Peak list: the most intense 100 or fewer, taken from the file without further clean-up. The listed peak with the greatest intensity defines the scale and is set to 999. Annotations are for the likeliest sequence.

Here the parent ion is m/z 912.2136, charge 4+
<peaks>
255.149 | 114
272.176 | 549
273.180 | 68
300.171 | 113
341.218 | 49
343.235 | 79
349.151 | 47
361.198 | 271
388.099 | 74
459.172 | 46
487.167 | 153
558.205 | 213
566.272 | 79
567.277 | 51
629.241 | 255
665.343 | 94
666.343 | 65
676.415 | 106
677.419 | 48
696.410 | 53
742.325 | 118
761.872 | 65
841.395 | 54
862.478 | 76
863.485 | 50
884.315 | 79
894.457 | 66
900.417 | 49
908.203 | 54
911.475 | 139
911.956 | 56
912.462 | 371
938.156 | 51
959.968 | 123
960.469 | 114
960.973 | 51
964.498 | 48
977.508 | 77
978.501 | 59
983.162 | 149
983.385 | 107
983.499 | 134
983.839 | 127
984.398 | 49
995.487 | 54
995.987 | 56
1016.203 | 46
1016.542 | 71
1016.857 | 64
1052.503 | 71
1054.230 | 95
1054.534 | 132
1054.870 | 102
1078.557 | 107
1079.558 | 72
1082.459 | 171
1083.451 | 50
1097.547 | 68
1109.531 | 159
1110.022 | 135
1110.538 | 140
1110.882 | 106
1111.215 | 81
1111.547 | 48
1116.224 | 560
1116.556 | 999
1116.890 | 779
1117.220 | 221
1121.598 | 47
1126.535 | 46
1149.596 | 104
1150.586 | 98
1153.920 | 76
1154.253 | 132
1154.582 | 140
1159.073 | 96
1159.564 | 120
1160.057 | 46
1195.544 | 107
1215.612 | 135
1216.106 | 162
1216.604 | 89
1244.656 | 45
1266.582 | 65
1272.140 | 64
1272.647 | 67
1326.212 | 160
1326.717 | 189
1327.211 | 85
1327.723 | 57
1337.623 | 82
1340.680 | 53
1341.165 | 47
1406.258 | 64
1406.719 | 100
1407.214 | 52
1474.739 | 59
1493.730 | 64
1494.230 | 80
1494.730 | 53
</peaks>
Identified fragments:
1116.556 y31^3+ 13C
1116.890 y31^3+ 13C2
1116.224 y31^3+
272.176 a2
361.198 y2
1117.220 y31^3+ 13C3
1216.106 y22^2+ 13C
1109.531 y20^2+
983.162 y27^3+
1154.582 y32^3+ 13C2
1215.612 y22^2+
983.499 y27^3+ 13C
1154.253 y32^3+ 13C
983.839 y27^3+ 13C2
959.968 y17^2+
960.469 y17^2+ 13C
300.171 b2
1159.073 y21^2+
1216.604 y22^2+ 13C2
1153.920 y32^3+
1016.542 y28^3+ 13C
1052.503 y19^2+
273.180 a2 13C
1272.647 y23^2+ 13C
1272.140 y23^2+
995.987 y18^2+ 13C
995.487 y18^2+
1340.680 y24^2+
960.973 y17^2+ 13C2
1016.203 y28^3+
Call: WIGENVGPIHILVNNAGLTRPTNLTEGSTDDWR
Certainty: 99%
Mods: none
Molecular formula: C160H249N47O51
Calculated mass: 3644.8336 Da
Precursor error: -2.3 ppm
Matched intensity: 48%
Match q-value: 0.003
Species: Psylliodes chrysocephalus
Residues whose order the peaks leave open: G3-N5, G7-I9, G17-D31, W32-R33

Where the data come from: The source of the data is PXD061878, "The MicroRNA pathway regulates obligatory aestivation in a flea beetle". This sample is of Psylliodes chrysocephalus origin. Conditions of this sample: material: whole body, adult females (pool of 4). The enzyme used for digestion was trypsin. Acquisition: HCD on Q Exactive.